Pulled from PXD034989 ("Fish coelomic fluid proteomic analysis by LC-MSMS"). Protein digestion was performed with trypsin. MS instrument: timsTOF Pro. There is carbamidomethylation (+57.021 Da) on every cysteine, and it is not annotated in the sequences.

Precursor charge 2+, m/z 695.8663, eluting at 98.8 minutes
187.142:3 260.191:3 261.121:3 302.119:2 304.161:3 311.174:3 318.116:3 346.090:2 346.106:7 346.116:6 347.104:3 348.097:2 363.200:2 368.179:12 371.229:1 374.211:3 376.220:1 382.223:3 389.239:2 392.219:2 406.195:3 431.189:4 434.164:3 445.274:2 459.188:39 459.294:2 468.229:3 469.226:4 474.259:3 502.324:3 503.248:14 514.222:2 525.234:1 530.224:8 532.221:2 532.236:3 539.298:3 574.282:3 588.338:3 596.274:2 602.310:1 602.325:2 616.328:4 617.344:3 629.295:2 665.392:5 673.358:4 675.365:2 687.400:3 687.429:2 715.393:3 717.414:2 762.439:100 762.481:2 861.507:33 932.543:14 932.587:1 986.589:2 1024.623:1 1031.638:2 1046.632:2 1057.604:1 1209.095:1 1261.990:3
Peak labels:
762.439 y6
861.507 y7
932.543 y8
459.188 b4
530.224 b5
629.295 b6
Plausible peptides:
#1 (ac)-MSTPAVSCVIRK [0.25]
Measured neutral mass: 1389.718 Da